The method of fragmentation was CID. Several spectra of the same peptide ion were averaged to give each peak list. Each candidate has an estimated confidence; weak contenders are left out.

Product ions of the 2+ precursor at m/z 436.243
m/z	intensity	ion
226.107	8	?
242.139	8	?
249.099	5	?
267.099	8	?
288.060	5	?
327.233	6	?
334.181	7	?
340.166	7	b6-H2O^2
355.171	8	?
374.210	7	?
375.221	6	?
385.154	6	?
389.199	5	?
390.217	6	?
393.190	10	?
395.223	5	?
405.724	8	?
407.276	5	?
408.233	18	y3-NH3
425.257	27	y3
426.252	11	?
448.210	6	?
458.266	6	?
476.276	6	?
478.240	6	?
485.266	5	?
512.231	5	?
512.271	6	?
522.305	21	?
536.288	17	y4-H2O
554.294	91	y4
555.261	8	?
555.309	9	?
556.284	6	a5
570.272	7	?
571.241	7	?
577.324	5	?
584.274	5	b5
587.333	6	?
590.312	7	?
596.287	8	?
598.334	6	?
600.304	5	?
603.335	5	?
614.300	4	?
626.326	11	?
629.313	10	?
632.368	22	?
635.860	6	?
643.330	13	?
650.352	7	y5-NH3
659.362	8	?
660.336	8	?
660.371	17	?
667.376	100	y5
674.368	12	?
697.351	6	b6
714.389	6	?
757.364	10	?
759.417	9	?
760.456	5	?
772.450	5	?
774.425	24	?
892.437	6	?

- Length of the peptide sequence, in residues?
  The peptide has 7 residues.

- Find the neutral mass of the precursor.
  It comes to 870.471 Da, via (m/z − 1.00728) × 2.

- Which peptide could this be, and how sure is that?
  * GFIEHIR (near certain)

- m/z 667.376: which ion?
  For m/z 667.376, the assignment is y5: the last 5 residues (IEHIR), charge 1+.

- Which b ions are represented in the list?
  b5 and b6.

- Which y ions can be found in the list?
  y3, y4 and y5.